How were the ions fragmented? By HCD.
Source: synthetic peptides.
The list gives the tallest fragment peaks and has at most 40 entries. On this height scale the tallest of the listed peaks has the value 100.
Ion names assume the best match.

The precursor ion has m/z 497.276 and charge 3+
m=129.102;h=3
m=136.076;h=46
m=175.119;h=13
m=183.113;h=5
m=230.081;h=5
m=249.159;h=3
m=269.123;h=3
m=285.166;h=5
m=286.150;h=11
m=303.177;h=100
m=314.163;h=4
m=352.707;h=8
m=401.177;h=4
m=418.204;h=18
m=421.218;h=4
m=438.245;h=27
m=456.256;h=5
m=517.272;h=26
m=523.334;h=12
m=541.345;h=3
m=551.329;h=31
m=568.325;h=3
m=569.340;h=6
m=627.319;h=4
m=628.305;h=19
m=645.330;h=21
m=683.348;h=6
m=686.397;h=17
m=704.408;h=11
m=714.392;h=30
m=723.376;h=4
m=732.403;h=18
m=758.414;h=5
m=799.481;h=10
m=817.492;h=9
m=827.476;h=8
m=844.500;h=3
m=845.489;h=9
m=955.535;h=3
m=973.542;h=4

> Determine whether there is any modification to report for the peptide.
No, nothing to report.

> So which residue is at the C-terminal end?
The residue is arginine (R).

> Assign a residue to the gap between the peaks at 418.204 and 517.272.
Gap of 99.068 observed, consistent with residue mass 99.068 for valine (V).

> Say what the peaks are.
136.076: immonium Y | 175.119: y1 | 285.166: y2-H2O | 286.150: y2-NH3 | 303.177: y2 | 314.163: y5-H2O^2+ | 401.177: y3-NH3 | 418.204: y3 | 438.245: b4-H2O | 456.256: b4 | 517.272: y4 | 541.345: a5 | 551.329: b5-H2O | 569.340: b5 | 627.319: y5-H2O | 628.305: y5-NH3 | 645.330: y5 | 704.408: a6 | 714.392: b6-H2O | 732.403: b6 | 758.414: y6 | 817.492: a7 | 827.476: b7-H2O | 845.489: b7 | 955.535: b8-H2O | 973.542: b8

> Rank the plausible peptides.
EGLRLYLQVDQR 0.99

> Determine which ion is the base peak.
m/z 303.177 represents y2, namely the last 2 residues (QR), charge 1+.